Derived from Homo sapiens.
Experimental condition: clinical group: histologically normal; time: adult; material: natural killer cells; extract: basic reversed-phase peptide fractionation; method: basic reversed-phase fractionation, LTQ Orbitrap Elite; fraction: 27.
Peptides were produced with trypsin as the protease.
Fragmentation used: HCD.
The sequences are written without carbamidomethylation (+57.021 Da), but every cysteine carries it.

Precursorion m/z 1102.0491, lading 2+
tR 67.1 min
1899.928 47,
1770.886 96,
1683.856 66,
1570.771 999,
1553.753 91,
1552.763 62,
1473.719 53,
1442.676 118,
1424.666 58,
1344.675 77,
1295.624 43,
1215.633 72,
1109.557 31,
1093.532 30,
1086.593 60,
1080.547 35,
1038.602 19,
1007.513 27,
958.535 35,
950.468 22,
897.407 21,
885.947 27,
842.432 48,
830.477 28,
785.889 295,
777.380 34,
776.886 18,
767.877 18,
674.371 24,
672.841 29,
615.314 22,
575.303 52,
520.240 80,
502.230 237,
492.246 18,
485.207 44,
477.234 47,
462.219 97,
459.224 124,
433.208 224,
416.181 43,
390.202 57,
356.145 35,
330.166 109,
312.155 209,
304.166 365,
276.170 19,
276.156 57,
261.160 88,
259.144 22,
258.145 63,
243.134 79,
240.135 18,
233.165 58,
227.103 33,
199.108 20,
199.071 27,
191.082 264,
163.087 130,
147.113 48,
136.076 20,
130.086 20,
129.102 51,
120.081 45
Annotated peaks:
147.11  y(1) +K
276.16  y(2) +E
462.22  y(4) +GE
575.30  y(5) +L
674.37  y(6) +V
830.48  y(7) +R
958.54  y(8) +Q
1086.59  y(9) +Q
1215.63  y(10) +E
1344.68  y(11) +E
672.84  y(11) 2+
1473.72  y(12) +E
1570.77  y(13) +P
785.89  y(13) 2+
1683.86  y(14) +L
842.43  y(14) 2+
1770.89  y(15) +S
885.95  y(15) 2+
1899.93  y(16) +E
950.47  y(16) 2+
191.08  b(1) +(+43.01)-F
304.17  b(2) +L
433.21  b(3) +E
520.24  b(4) +S
129.10  y(1)-H2O
130.09  y(1)-NH3
258.15  y(2)-H2O
1552.76  y(13)-H2O
1553.75  y(13)-NH3
776.89  y(13)-H2O 2+
777.38  y(13)-NH3 2+
502.23  b(4)-H2O
615.31  b(5)-H2O
163.09  a(1)
276.17  a(2)
492.25  a(4)
1093.53  p-NH3 2+
199.11  internal-PE-CO
227.10  internal-PE
243.13  internal-LE
312.16  internal-LES-H2O
330.17  internal-LES
356.15  internal-PEE
120.08  imm(F)
Likeliest peptide: (+43.01)-FLESLPEEEQQRVLGEEK
Estimated probability: 99%
Chemical formula: C95H151N25O35
Monoisotopic mass: 2202.0804 Da
Error: +1.5 ppm
Bonds covered: 16 of 17
Protein match: Nucleolar transcription factor 1 (UBTF, P17480)
Position in protein: 361-378
Organism: Homo sapiens
Precursor neutral mass: 2202.084 Da
Order taken from the database: G15-E16